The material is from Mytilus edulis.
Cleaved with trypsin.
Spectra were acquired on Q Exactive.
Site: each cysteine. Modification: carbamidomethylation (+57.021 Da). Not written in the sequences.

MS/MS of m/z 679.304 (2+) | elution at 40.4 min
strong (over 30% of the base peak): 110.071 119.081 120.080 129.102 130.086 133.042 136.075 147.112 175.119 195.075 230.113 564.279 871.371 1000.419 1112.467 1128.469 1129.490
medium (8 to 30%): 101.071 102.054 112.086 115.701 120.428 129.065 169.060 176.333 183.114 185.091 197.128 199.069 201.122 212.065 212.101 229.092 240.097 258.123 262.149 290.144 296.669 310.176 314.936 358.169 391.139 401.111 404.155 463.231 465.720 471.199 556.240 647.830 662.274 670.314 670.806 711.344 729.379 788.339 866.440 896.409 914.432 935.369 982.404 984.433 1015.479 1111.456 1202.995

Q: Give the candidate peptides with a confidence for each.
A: TQQECFTCGVK (confidence 0.90)

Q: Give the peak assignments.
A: 147.11 = y1, 463.23 = y4, 564.28 = y5, 711.34 = y6, 871.37 = y7, 1000.42 = y8, 1128.47 = y9, 230.11 = b2, 358.17 = b3, 129.10 = y1-H2O, 130.09 = y1-NH3, 982.40 = y8-H2O, 1111.46 = y9-NH3, 212.10 = b2-H2O, 101.07 = imm. Q, 102.05 = imm. E, 120.08 = imm. F, 133.04 = imm. C(cam)

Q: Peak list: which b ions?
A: b2 and b3.

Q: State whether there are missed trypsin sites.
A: No site was missed.

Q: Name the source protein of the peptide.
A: Ubiquitin carboxyl-terminal hydrolase (MEDL_67201, A0A8S3VL76), residues 24 to 34.